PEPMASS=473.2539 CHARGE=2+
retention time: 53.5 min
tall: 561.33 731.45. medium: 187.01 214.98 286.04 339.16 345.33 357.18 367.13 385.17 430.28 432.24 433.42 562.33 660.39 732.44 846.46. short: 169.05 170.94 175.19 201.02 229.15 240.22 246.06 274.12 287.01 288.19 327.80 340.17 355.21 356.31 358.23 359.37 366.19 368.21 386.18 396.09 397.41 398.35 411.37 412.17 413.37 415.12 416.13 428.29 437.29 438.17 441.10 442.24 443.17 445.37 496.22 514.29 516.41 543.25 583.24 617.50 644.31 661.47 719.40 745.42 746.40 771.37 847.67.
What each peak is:
y1	175.19
y2	274.12
y3	345.33
y4	432.24
y5	561.33
y6	660.39
y7	731.45
y7^2	366.19
y8	846.46
b2	214.98
b3	286.04
b4	385.17
b5	514.29
b8	771.37
y5-H2O	543.25
b4-H2O	367.13
b5-H2O	496.22
y7-H2O^2 or a4	357.18
b4-H2O+i	368.21
b4+i	386.18
y4+i	433.42
y5+i	562.33
y6+i	661.47
y7+i	732.44
Peptide call: VDAVESAVR (near certain, 99%)
Modified residues: none; Chemical formula: C39H68N12O15; Calculated monoisotopic mass: 944.4927 Da; Error: +0.6 ppm; Intensity explained: 76%; Bond coverage: 8 of 8; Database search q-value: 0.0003

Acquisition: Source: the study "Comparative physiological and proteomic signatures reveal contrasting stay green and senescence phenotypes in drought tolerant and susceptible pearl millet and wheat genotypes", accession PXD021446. The study covers Triticum aestivum and [Pennisetum] glaucum subsp. monodii. Sample details: extract: total protein, SDS-PAGE pre-fractionated, in-gel tryptic digest. The digestion used trypsin. Instrument and fragmentation method: LTQ Orbitrap Elite, CID. Fragment tolerance: 0.5 m/z.